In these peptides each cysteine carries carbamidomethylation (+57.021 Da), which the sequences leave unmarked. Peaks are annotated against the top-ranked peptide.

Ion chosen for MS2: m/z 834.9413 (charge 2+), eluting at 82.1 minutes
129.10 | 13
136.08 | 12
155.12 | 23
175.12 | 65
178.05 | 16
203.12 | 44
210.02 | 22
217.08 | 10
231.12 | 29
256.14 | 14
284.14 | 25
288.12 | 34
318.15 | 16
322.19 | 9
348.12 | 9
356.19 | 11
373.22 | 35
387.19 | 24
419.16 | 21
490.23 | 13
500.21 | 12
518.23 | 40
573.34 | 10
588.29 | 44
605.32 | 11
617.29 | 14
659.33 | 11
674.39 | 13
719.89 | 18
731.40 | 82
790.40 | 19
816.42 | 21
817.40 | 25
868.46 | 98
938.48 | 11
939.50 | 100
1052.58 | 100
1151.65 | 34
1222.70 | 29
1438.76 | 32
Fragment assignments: 175.12 [y1 +R], 373.22 [y3 +PT], 573.34 [y5 +SL], 674.39 [y6 +T], 731.40 [y7 +G], 868.46 [y8 +H], 939.50 [y9 +A], 1052.58 [y10 +L], 1151.65 [y11 +V], 1222.70 [y12 +A], 1438.76 [y14 +SE], 719.89 [y14++], 231.12 [b2 +VM], 318.15 [b3 +S], 518.23 [b5 +EA], 617.29 [b6 +V], 938.48 [b9 +LAH], 356.19 [y3-NH3], 500.21 [b5-H2O], 203.12 [a2], 217.08 [SE internal], 288.12 [SEA internal], 322.19 [LAH internal], 348.12 [MSE internal], 387.19 [SEAV internal], 419.16 [MSEA internal]
Matches:
1. VMSEAVLAHGTSLPTR [99%]
Formula: C71H121N21O23S | Calculated monoisotopic mass: 1667.8665 Da | Intensity explained: 77% | Source protein: Uncharacterized protein (LtaPh_2716000, A0A640KLB1) | Protein positions: 104-119 | Organism: Leishmania tarentolae | Order not shown by the fragments: V1-M2, S12-L13, P14-T15

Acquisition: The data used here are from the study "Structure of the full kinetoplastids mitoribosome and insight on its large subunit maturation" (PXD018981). Species listed for the study: Leishmania tarentolae and Trypanosoma cruzi cruzi. The proteins had been digested by trypsin. Instrument = Q Exactive; fragmentation = HCD.